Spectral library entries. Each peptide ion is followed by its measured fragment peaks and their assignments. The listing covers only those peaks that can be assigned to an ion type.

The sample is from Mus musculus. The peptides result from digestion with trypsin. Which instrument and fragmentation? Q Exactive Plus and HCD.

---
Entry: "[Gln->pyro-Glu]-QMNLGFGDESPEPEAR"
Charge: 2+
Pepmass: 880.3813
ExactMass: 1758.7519
productMz: [175.118, 199.107, 200.138, 201.086, 205.097, 215.084, 227.102, 228.133, 243.079, 246.155, 285.155, 298.139, 329.125, 357.122, 375.196, 377.145, 442.211, 455.223, 470.205, 472.251, 510.204, 527.228, 646.301, 674.288, 698.345, 785.376, 896.416, 914.420, 1029.444, 1068.453, 1086.467, 1290.557]
I: [14, 2, 4, 2, 2, 3, 7, 8, 9, 21, 2, 2, 3, 100, 2, 2, 30, 4, 38, 59, 4, 44, 2, 4, 47, 34, 4, 27, 11, 4, 59, 36]
annotation: ["y1", "int. PE-CO", "int. NL-CO", "int. EA", "int. GF", "a2", "int. PE", "int. NL", "b2", "y2", "int. NLG", "int. PEA", "a3", "b3", "y3", "int. GFGD", "a4", "y4-NH3", "b4", "y4", "b5-NH3", "b5", "a6", "b6", "y6", "y7", "y8-H2O", "y8", "y9", "y10-H2O", "y10", "y12"]
Est. probability: 99%

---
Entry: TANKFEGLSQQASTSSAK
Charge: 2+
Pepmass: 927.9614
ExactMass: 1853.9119
productMz: [129.102, 130.086, 145.098, 147.113, 173.092, 218.149, 243.145, 287.136, 305.183, 390.216, 392.213, 398.204, 415.232, 493.263, 544.289, 562.299, 580.294, 651.333, 673.337, 691.340, 748.368, 762.370, 779.394, 784.901, 861.449, 890.429, 907.449, 919.455, 994.479, 1107.568, 1164.584, 1293.630, 1422.695, 1440.698]
I: [39, 8, 18, 13, 22, 14, 57, 22, 21, 5, 20, 7, 25, 18, 27, 44, 41, 34, 6, 42, 6, 6, 19, 5, 19, 5, 16, 7, 80, 20, 100, 82, 5, 88]
annotation: ["y1-H2O", "y1-NH3", "a2", "y1", "b2", "y2", "int. NK", "b3", "y3", "int. NKF", "y4", "b4-NH3", "b4", "y5", "b5-H2O", "b5", "y6", "y7", "b6-H2O", "b6", "b7", "y8-NH3", "y8", "y15²⁺", "b8", "y9-NH3", "y9", "precursor-NH3²⁺", "y10", "y11", "y12", "y13", "y14-H2O", "y14"]
Est. probability: 99%

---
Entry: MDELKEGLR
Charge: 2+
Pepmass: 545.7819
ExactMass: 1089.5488
productMz: [84.045, 84.081, 86.097, 102.055, 104.053, 175.119, 219.079, 247.075, 288.203, 345.224, 376.117, 413.742, 474.266, 480.261, 602.361, 715.445, 844.489, 959.512]
I: [18, 35, 100, 20, 38, 42, 9, 29, 7, 24, 29, 14, 31, 7, 41, 25, 14, 19]
annotation: ["imm E-H2O", "imm K-NH3", "imm L/I", "imm E", "imm M", "y1", "a2", "b2", "y2", "y3", "b3", "y7-H2O²⁺", "y4", "y8²⁺", "y5", "y6", "y7", "y8"]
Est. probability: 99%